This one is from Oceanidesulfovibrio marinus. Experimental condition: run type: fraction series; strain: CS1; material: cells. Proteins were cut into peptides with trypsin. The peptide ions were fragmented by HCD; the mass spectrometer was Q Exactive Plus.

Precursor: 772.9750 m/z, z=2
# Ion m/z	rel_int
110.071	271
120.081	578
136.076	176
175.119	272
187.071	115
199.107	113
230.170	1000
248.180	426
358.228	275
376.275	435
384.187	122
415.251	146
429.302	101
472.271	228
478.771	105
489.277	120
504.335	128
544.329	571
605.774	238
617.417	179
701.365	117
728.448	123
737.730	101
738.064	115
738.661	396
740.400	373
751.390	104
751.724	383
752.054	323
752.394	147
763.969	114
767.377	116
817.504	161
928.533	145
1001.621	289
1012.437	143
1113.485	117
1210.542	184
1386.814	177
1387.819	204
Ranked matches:
1) K[TMT6plex]ADAIAELQK[TMT6plex] (65%)
2) [TMT6plex]-KADAIAELQK[TMT6plex] (20%)
These differ only in where the modification sits.
Interpreted peaks (first sequence): intact tag = 230.170; b3 = 544.329; y1 = 376.275; y7 = 1001.621; y3 = 617.417; y5 = 817.504; b7 = 928.533; y2 = 504.335; b5 = 728.448; precursor-H2O 2+ = 763.969; b2 = 429.302